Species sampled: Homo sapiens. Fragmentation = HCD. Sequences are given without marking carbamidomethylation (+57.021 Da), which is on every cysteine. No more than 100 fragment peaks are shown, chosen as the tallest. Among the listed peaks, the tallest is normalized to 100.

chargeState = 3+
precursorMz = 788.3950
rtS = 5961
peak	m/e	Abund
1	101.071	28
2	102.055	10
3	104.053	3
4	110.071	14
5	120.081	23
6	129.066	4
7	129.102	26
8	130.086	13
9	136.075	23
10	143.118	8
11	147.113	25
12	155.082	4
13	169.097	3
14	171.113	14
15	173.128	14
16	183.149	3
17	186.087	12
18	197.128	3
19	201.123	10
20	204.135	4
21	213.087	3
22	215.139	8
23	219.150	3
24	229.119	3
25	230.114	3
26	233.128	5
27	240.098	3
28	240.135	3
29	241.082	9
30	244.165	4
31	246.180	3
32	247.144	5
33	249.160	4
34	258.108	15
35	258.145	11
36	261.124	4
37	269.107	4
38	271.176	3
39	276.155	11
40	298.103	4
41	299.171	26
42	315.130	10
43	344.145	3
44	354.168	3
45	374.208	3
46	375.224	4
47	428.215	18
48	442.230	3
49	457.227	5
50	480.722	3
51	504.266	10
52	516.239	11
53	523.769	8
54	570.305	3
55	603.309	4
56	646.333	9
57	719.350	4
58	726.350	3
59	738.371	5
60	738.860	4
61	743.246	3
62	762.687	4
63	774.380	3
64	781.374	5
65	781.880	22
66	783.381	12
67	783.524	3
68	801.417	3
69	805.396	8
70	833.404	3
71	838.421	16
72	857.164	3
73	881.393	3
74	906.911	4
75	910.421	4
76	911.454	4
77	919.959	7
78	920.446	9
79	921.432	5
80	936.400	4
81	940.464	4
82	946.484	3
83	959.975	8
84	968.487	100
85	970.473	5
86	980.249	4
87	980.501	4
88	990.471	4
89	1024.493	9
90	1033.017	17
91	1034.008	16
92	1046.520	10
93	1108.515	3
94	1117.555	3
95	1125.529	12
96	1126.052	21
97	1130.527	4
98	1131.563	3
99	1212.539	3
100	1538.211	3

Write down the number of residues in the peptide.
Length: 21 residues.

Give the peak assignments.
968.487 = y17++, 101.071 = immonium Q, 299.171 = b3+, 129.102 = y1-H2O+, 147.113 = y1+, 136.075 = immonium Y, 781.880 = y14++, 428.215 = b4+, 1033.017 = y18++, 838.421 = y15++, 258.108 = QE internal, 173.128 = LS-CO internal, 171.113 = b2+, 130.086 = y1-NH3+, 186.087 = GQ internal, 258.145 = y2-H2O+, 276.155 = y2+, 315.130 = GQE internal, 201.123 = LS internal, 504.266 = y4+, 102.055 = immonium E, 1024.493 = y18-NH3++, 143.118 = a2+, 805.396 = y7+, 959.975 = y17-NH3++, 919.959 = y16++, 233.128 = PY-CO internal, 738.371 = y13++, 375.224 = y3+, 261.124 = PY internal, 990.471 = y9+, 911.454 = y16-NH3++, 344.145 = VDE internal, 271.176 = a3+, 230.114 = QE-CO internal, 240.098 = QE-H2O internal, 374.208 = PYL internal, 229.119 = EV internal, 801.417 = b7+

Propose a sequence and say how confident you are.
LGQEPYLSSREIGQSVDEVEK
How sure: 99%

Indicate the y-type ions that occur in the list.
y1, y2, y3, y4, y7, y9, y13, y14, y15, y16, y17 and y18.